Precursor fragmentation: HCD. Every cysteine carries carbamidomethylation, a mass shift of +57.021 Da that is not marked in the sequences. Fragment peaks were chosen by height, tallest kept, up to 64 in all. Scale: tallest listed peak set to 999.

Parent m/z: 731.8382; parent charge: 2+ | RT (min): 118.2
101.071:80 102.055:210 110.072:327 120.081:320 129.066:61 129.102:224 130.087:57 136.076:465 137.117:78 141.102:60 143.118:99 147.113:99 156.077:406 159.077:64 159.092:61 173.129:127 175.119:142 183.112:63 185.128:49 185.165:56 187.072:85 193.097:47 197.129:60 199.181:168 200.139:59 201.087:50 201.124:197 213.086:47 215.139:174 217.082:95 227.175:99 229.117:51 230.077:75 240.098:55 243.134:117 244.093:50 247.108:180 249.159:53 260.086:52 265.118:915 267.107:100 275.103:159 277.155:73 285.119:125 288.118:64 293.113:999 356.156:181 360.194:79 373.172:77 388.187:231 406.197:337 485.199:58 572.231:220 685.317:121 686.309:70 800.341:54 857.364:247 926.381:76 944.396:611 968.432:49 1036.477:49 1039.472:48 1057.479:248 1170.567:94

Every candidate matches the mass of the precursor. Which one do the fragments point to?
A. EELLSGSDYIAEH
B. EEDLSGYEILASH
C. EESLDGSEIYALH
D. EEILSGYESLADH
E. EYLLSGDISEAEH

Selected: E, EYLLSGDISEAEH.

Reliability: 0.99
Fragment matches: 102.055 [a1], 110.072 [immonium H], 136.076 [immonium Y], 156.077 [y1], 173.129 [internal LS-28], 183.112 [internal LS-18], 199.181 [internal LL-28], 201.087 [internal EA], 201.124 [internal LS], 217.082 [internal SE], 227.175 [internal LL], 229.117 [internal DI], 249.159 [internal YL-28], 260.086 [internal SGD], 265.118 [a2], 267.107 [y2-18], 275.103 [b2-18], 277.155 [internal YL], 285.119 [y2], 288.118 [internal SEA], 293.113 [b2], 356.156 [y3], 373.172 [internal LSGD], 388.187 [b3-18], 406.197 [b3], 485.199 [y4], 572.231 [y5], 685.317 [y6], 800.341 [y7], 857.364 [y8], 926.381 [y9-18], 944.396 [y9], 1039.472 [y10-18], 1057.479 [y10], 1170.567 [y11]